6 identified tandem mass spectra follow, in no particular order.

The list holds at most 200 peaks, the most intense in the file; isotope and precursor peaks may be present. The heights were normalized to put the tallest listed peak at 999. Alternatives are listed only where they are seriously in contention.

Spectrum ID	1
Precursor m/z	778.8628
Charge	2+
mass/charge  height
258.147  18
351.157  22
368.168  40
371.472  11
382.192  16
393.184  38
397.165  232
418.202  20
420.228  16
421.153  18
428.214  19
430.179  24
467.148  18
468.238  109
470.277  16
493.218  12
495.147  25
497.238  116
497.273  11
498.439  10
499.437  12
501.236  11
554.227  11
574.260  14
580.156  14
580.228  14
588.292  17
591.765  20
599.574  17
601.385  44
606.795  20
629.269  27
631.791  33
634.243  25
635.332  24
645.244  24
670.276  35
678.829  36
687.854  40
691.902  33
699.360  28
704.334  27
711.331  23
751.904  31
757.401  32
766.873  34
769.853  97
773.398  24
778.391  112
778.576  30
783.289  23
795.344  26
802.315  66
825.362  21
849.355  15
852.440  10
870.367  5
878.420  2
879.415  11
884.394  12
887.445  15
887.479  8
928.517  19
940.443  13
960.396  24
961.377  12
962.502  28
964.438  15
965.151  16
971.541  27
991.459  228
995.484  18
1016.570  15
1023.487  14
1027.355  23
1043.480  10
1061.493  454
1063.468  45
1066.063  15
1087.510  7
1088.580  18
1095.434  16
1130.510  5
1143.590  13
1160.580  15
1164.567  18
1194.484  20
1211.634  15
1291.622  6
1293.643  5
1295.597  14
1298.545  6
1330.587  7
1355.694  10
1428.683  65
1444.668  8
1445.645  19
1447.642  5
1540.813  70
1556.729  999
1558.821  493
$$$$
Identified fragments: 964.438 [y9]; 1061.493 [y10]; 397.165 [b4]; 795.344 [b8]; 1043.480 [y10-18]; 769.853 [precursor-18(2+)]; 1556.729 [precursor]
Match: AGHMVPSDQGDMALK, 90%

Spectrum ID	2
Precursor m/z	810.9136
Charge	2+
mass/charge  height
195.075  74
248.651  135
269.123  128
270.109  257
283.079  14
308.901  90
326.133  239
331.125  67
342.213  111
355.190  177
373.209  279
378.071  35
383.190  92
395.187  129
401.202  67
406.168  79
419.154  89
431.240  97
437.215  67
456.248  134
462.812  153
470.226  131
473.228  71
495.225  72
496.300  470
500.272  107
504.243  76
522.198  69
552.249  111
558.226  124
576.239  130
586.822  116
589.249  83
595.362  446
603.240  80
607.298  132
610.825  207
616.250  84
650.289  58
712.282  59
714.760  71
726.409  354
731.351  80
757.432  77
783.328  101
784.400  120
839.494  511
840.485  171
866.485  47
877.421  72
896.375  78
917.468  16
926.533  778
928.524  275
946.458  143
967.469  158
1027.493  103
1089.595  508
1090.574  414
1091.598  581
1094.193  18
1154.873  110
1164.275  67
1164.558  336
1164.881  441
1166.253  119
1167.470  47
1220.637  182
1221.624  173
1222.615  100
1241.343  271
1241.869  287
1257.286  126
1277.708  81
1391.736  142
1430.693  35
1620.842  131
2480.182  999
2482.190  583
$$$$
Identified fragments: 496.300 [y4]; 595.362 [y5]; 726.409 [y6]; 839.494 [y7]; 926.533 [y8]; 1089.595 [y9]; 1220.637 [y10]; 610.825 [y10(2+)]; 401.202 [b4]; 342.213 [y3-17]; 270.109 [b3-18]; 383.190 [b4-18]; 877.421 [b8-18]; 373.209 [a4]; 495.225 [internal LMYS]
Match: ETGLMYSIMVHALR, 99%

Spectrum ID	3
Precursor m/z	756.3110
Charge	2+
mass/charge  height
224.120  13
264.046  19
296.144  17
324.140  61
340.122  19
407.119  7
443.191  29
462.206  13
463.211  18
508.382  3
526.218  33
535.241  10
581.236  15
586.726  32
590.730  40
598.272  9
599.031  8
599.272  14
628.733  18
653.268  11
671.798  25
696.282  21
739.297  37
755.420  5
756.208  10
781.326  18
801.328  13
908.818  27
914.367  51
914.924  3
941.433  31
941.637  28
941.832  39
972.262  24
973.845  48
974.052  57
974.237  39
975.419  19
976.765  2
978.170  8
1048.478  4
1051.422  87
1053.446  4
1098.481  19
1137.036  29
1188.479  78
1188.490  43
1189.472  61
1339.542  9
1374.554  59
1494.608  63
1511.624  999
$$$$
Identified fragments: 914.367 [y7]; 1051.422 [y8]; 526.218 [y8(2+)]; 1188.479 [y9]; 1374.554 [y10]; 324.140 [b2]; 598.272 [b4]; 443.191 [b3-18]; 1511.624 [precursor]
Match: HWHHNC[Carbamidomethyl]FSC[Carbamidomethyl]AR, 90%

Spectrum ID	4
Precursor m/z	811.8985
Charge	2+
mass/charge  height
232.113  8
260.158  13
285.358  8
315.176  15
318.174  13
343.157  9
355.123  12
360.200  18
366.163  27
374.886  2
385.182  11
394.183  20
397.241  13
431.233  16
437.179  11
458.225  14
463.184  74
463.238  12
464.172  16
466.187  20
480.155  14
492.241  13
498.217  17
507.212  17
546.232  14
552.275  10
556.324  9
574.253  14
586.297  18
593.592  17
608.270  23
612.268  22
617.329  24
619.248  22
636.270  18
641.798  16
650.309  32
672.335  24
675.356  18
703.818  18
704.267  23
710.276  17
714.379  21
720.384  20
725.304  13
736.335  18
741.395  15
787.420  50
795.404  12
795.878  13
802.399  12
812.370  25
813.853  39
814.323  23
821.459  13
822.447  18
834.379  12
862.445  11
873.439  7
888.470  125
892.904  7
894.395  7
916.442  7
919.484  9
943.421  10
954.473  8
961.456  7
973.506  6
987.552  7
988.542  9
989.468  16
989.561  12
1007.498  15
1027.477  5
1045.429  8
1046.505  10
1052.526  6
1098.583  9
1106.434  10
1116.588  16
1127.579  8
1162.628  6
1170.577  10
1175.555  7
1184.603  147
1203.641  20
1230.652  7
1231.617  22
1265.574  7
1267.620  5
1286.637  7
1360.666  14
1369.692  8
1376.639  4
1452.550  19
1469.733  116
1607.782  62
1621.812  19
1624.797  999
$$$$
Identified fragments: 360.200 [y3]; 431.233 [y4]; 787.420 [y7]; 888.470 [y8]; 987.552 [y9]; 1116.588 [y10]; 507.212 [b4]; 636.270 [b5]; 1098.583 [y10-18]; 619.248 [b5-17]; 989.468 [b9-17]; 1175.555 [b10-17]; 608.270 [a5]
Match: TYQNEVTGLWAQGR, 90%

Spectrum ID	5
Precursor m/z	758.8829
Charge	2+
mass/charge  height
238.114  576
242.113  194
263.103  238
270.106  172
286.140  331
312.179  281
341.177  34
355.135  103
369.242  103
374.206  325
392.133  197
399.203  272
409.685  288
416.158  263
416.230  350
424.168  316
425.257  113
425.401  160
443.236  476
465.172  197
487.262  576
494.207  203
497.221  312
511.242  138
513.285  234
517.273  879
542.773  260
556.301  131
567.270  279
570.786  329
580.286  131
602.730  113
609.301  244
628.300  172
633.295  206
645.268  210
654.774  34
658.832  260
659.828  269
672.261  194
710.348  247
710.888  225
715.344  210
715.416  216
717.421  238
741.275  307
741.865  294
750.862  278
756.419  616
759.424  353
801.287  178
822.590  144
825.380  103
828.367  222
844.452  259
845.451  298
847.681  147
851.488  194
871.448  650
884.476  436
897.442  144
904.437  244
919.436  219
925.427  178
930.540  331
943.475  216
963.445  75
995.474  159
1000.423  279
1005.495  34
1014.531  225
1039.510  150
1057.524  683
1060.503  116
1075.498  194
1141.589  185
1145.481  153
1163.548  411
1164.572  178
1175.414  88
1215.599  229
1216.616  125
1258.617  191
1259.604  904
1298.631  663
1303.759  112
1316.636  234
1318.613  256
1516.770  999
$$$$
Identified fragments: 312.179 [y2]; 425.257 [y3]; 556.301 [y4]; 756.419 [y6]; 871.448 [y7]; 1057.524 [y8]; 1215.599 [y10]; 1316.636 [y11]; 658.832 [y11(2+)]; 1039.510 [y8-18]; 570.786 [y9-18(2+)]; 1298.631 [y11-18]; 341.177 [b4-18]; 628.300 [b6-18]
Match: SLTGTWDLSMLHR, 99%

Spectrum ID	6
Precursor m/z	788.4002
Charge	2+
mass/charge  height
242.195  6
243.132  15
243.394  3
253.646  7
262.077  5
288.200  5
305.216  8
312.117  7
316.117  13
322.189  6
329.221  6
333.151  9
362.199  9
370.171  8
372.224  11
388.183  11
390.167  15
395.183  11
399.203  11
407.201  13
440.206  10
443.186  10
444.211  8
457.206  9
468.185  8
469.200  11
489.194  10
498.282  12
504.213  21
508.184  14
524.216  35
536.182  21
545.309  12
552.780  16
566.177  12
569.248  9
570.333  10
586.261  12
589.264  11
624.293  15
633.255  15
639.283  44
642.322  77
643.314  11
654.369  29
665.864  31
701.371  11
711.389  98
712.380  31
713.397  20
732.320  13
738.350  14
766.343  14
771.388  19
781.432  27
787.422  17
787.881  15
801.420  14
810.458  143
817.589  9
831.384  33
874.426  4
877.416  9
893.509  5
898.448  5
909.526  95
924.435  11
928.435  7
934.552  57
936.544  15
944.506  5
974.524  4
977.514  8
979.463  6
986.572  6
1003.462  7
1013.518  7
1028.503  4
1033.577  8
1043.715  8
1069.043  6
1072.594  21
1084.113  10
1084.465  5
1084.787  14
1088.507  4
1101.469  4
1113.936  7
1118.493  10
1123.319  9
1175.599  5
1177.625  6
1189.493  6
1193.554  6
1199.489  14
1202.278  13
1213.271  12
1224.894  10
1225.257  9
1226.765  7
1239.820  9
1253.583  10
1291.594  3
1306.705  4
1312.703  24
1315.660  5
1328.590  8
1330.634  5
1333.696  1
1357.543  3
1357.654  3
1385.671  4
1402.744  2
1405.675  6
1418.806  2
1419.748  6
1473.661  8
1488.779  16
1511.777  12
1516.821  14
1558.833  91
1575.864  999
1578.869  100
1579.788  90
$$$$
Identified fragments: 399.203 [y3]; 498.282 [y4]; 654.369 [y6]; 711.389 [y7]; 810.458 [y8]; 909.526 [y9]; 1072.594 [y10]; 243.132 [b2]; 390.167 [b3]; 504.213 [b4]; 766.343 [b6]; 979.463 [b9]; 1315.660 [y12-18]; 738.350 [a6]
Match: LEM[Oxidation]NYVVGGVVSHR, 99%

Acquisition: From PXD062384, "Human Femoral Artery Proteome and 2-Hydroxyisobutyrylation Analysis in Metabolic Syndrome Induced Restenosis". The sample originates from Homo sapiens. Digestion: trypsin. Spectrometer: timsTOF Pro. Fragments with a clear isotope pattern were recalculated as singly charged ions.